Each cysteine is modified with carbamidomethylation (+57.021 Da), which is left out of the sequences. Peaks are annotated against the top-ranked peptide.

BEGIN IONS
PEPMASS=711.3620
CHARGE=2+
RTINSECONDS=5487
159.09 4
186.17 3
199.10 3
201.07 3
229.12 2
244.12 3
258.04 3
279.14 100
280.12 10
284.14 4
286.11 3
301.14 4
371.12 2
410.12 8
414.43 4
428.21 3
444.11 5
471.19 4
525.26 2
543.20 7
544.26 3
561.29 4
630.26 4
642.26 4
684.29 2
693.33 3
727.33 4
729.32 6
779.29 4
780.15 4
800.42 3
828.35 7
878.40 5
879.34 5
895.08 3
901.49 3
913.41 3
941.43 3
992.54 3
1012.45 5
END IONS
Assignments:
| m/z | ion |
|---|---|
| 279.14 | y2 |
| 410.12 | y3 |
| 693.33 | y6 |
| 286.11 | b2 |
| 630.26 | b5 |
| 729.32 | b6 |
| 828.35 | b7 |
| 941.43 | b8 |
| 1012.45 | b9 |
| 258.04 | a2 |
| 800.42 | a7 |
Peptide: WVDTQVVLAMPY
Assignment confidence: high
Also possible: none found
Monoisotopic mass: 1420.7061 Da
Mass error: +2.4 ppm
Share of listed intensity explained: 58%
Measured neutral mass: 1420.709 Da
Residues whose order the peaks leave open: W1-V2, D3-Q5, P11-Y12

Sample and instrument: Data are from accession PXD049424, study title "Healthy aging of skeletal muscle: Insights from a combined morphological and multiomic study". Origin (species): Homo sapiens. Sample conditions: material: skeletal muscle biopsy; clinical group: healthy (no neuromuscular disorder); extract: whole tissue protein lysate, tryptic digest. Protein cleavage by trypsin. The mass spectrometer used was Orbitrap Fusion Lumos, with HCD as the fragmentation method. Low-resolution MS/MS; allow 0.5 m/z on fragment masses.